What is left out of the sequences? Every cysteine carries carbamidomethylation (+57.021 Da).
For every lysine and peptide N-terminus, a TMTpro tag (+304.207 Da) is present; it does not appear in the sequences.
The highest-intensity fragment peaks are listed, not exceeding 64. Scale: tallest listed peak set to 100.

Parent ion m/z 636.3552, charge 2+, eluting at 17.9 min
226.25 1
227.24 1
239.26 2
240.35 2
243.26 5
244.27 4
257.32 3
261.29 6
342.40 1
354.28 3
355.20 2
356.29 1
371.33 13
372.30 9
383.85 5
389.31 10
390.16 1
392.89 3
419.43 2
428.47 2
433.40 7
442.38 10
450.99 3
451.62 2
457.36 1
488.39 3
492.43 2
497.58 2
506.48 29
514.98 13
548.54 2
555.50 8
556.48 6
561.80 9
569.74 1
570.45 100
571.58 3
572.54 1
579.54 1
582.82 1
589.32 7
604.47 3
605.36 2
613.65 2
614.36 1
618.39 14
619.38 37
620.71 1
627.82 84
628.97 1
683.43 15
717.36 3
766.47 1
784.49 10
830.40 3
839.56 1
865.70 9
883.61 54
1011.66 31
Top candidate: HLQTVQQN (0.99)
PTMs: only the fixed ones
Chemical formula: C48[13C]7H91N15[15N]2O17
Calculated mass: 1270.6954 Da
Mass error: +0.3 ppm
Intensity explained: 72%
Bonds covered: 7 of 7
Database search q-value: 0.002
Organism: Homo sapiens
Precursor neutral mass: 1270.696 Da
Termini: one end was not made by the enzyme
Matched peaks:
226.25 1 none
227.24 1 none
239.26 2 none
240.35 2 none
243.26 5 y2-H2O
244.27 4 none
257.32 3 none
261.29 6 y2
342.40 1 none
354.28 3 none
355.20 2 none
356.29 1 none
371.33 13 y3-H2O
372.30 9 none
383.85 5 none
389.31 10 y3
390.16 1 y3 M+1
392.89 3 b4++
419.43 2 none
428.47 2 none
433.40 7 none
442.38 10 b1
450.99 3 none
451.62 2 none
457.36 1 none
488.39 3 y4
492.43 2 none
497.58 2 none
506.48 29 b6++
514.98 13 none
548.54 2 none
555.50 8 b2
556.48 6 none
561.80 9 none
569.74 1 none
570.45 100 b7++
571.58 3 none
572.54 1 none
579.54 1 none
582.82 1 none
589.32 7 y5
604.47 3 none
605.36 2 none
613.65 2 none
614.36 1 none
618.39 14 none
619.38 37 none
620.71 1 none
627.82 84 prec-H2O++
628.97 1 none
683.43 15 b3
717.36 3 y6
766.47 1 none
784.49 10 b4
830.40 3 y7
839.56 1 none
865.70 9 b5-H2O
883.61 54 b5
1011.66 31 b6

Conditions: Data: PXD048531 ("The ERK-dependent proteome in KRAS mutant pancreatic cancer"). Derived from Homo sapiens. The sample: material: cultured cells; health: pancreatic ductal adenocarcinoma (KRAS mutant); extract: total peptides (global proteome); multiplexed conditions: SCH772984 1 uM vs vehicle (DMSO), 1 h and 24 h; fraction: 15. Proteolytic enzyme: trypsin. Instrument and fragmentation method: Orbitrap Fusion Lumos, CID. The fragment scans are low resolution (about ±0.5 m/z).